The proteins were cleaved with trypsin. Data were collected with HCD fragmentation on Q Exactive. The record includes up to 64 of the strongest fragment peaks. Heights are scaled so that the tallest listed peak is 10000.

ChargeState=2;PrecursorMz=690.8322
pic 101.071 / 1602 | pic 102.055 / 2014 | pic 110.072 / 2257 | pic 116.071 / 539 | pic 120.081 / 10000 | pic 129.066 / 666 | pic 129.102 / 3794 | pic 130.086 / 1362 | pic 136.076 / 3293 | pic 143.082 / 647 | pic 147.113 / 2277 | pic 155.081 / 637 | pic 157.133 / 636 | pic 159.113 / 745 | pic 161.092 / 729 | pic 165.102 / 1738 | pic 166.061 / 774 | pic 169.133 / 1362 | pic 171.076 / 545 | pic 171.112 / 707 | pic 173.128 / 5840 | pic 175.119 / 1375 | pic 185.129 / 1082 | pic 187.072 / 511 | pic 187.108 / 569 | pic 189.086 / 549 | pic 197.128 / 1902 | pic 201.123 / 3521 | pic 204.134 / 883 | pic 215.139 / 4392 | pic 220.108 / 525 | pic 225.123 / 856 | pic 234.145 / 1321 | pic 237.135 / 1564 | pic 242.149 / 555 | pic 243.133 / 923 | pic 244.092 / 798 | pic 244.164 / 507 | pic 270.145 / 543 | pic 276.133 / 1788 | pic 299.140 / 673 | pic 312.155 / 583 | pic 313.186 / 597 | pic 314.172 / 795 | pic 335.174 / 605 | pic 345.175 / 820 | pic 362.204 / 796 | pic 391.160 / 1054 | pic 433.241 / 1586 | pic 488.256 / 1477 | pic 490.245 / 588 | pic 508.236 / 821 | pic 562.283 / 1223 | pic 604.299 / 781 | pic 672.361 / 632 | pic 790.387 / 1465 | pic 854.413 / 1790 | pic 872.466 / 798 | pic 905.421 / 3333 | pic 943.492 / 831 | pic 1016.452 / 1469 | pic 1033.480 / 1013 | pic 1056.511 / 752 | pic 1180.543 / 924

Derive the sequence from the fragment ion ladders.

Since the precursor at m/z 690.8322 has charge 2+, its neutral mass is 1379.650 Da.

Reading the y ions from the C-terminus, with water plus a proton (19.018) as the start:
y1 147.113: +128.095 = K
y2 234.145: +87.032 = S
y3 362.204: +128.059 = Q
y4 433.241: +71.037 = A
y5 562.283: +129.042 = E
y7 790.387: +228.104 = possibly D + L/I, or E + V, or M + P, or N + N
y8 905.421: +115.034 = D
y9 1033.480: +128.059 = Q
y10 1180.543: +147.063 = F
From the last y ion to the intact peptide (MH+): 200.11 = possibly L/I + S, or T + V

What the steps support is (200.11 Da)FQD(228.104 Da)EAQSK; they leave the rest open.

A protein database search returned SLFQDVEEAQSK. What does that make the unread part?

Gap 200.11 -> SL (200.116)
Gap 228.104 -> VE (228.111)
Calculated mass 1379.657 Da; observed 1379.650 Da.

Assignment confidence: 90%
Assigned peaks: 101.071 = immonium Q; 102.055 = immonium E; 120.081 = immonium F; 129.102 = y1-H2O; 130.086 = y1-NH3; 147.113 = y1; 173.128 = a2; 201.123 = b2; 234.145 = y2; 244.092 = int QD; 276.133 = int FQ; 345.175 = y3-NH3; 362.204 = y3; 391.160 = int FQD; 433.241 = y4; 508.236 = y9-H2O 2+; 562.283 = y5; 790.387 = y7; 905.421 = y8; 1016.452 = y9-NH3; 1033.480 = y9; 1180.543 = y10